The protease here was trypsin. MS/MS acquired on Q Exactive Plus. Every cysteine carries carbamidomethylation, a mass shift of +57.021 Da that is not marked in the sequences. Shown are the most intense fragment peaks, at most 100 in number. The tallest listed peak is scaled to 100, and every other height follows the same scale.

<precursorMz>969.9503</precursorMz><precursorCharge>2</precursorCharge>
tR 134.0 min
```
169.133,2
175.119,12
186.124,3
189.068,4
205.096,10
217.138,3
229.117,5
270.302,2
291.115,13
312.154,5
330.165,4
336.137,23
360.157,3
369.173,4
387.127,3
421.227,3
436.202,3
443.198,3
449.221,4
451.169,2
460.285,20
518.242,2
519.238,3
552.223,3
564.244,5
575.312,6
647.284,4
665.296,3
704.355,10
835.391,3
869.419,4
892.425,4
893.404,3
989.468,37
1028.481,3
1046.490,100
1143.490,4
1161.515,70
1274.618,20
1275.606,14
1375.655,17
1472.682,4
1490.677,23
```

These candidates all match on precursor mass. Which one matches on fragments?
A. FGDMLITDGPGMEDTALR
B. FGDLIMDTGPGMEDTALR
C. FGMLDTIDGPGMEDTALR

C, peptide FGMLDTIDGPGMEDTALR. Matches among the b and y ions: 14 for A, 10 for B and 17 for C.

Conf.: 99%
Peak annotations:
175.119  y1
189.068  int(GM)
205.096  b2
229.117  int(LD)
312.154  int(LDT-H2O)
330.165  int(LDT)
336.137  b3
360.157  int(MLD)
421.227  a4
449.221  b4
460.285  y4
564.244  b5
575.312  y5
647.284  b6-H2O
665.296  b6
704.355  y6
835.391  y7
892.425  y8
893.404  b8
989.468  y9
1028.481  y10-H2O
1046.490  y10
1161.515  y11
1375.655  y13
1490.677  y14